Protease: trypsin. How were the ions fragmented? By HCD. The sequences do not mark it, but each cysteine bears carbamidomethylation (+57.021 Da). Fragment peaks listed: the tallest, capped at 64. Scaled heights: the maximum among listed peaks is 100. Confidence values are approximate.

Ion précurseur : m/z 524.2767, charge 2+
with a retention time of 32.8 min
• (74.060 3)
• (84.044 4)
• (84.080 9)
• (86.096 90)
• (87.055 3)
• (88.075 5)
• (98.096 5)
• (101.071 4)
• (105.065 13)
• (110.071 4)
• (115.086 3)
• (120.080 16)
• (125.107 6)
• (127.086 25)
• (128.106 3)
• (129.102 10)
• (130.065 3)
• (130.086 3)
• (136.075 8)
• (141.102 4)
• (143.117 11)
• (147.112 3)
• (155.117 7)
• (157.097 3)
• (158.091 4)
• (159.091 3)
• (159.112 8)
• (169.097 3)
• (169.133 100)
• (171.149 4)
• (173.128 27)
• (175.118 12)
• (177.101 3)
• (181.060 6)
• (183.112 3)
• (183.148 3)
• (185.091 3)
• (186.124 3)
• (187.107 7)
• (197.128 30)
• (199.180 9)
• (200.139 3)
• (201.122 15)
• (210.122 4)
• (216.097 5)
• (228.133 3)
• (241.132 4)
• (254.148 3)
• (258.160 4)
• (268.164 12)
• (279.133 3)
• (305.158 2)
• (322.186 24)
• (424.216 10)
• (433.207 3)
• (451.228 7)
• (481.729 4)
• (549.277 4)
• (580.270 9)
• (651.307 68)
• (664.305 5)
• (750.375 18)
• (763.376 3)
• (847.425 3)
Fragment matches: [(84.044, "imm E-H2O"), (86.096, "imm L/I"), (120.080, "imm F"), (157.097, "int(SP-CO)"), (158.091, "y1-NH3"), (169.133, "int(PV-CO)"), (173.128, "a2"), (175.118, "y1"), (183.112, "b2-H2O"), (185.091, "int(SP)"), (197.128, "int(PV)"), (201.122, "b2"), (268.164, "int(PVA)"), (305.158, "y2-NH3"), (322.186, "y2"), (424.216, "y7++"), (451.228, "y3"), (580.270, "y4"), (651.307, "y5"), (750.375, "y6"), (847.425, "y7")]
Peptide: LSPVAEEFR
ID confidence: 0.99
Next best: none found
Mods: none; Formula: C47H74N12O15; Theoretical neutral mass: 1046.5397 Da; Mass error: -0.8 ppm; Backbone bonds with an ion: 7 of 8; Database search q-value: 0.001; Neutral mass: 1046.539 Da; Order not fixed by the main ion series: L1-S2